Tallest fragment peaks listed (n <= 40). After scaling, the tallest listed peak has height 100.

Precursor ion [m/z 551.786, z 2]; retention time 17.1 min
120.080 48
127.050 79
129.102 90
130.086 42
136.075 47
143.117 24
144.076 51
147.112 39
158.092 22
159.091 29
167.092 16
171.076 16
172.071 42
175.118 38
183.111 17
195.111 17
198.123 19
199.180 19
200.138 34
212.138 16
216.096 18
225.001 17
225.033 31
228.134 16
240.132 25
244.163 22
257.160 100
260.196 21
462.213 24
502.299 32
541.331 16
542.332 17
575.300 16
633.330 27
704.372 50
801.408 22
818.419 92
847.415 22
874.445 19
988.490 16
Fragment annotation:
129.102: y1-18
130.086: y1-17
144.076: a1
147.112: y1
172.071: b1
257.160: a2
260.196: y2
502.299: y4
633.330: y5
704.372: y6
818.419: y7
Candidate: [Carbamidomethyl]-NLNAMNQLK (prob. 0.90)
Neutral mass: 1101.557 Da; Order taken from the database: N6-Q7

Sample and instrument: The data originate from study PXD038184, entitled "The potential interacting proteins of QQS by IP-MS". Taxon: Arabidopsis thaliana. Sample details: material: anthers; time: flower stage 12-15; extract: immunoprecipitate. Cleavage enzyme: trypsin. MS instrument: LTQ | fragmentation: HCD.